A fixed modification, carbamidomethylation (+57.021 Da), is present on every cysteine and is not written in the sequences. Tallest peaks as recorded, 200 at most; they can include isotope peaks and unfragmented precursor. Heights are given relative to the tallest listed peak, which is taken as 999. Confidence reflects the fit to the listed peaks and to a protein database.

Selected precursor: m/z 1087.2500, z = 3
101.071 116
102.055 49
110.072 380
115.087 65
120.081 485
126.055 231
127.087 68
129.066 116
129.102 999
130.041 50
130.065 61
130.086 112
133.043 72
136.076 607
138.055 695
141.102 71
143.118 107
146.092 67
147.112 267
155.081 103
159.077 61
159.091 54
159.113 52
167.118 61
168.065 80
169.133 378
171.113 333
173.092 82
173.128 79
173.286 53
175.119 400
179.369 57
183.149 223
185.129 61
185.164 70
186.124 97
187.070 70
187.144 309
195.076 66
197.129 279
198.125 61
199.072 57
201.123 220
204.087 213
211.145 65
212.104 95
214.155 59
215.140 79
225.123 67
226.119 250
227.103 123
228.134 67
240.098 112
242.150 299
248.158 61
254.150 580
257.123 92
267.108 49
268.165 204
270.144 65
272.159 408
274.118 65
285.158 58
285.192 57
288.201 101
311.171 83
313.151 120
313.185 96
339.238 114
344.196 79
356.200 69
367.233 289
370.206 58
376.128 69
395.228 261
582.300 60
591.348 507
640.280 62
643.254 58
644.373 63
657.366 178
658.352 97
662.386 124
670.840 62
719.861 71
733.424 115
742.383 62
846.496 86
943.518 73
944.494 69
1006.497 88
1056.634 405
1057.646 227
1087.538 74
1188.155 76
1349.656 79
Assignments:
147.112: y1
248.158: y2
395.228: y3
591.348: y5
662.386: y6
733.424: y7
846.496: y8
1056.634: y10
171.113: b2
272.159: b3
129.102: y1-H2O
130.086: y1-NH3
644.373: y6-H2O
254.150: b3-H2O
367.233: b4-H2O
143.118: a2
268.165: internal APV
313.151: internal QSP
339.238: internal KPI
344.196: internal PVF
370.206: internal IQQ
376.128: internal CQS
101.071: Imm-Q
120.081: Imm-F
133.043: Imm-C(cam)
136.076: Imm-Y
1057.646: y10 13C
Proposed sequence: VATIQQCQSPTNYLQGLDGKPIIAAPVFTK selected as M+1 [85%]
Mods: only the fixed ones
Elemental formula: C146H236N38O44S
Monoisotopic mass: 3257.7118 Da
Bond coverage: 10 of 29
Protein match: Myopalladin (MYPN, Q86TC9)
Protein positions: 410-439

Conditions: The sample material stems from Homo sapiens. The protease here was trypsin. The data were collected using HCD fragmentation.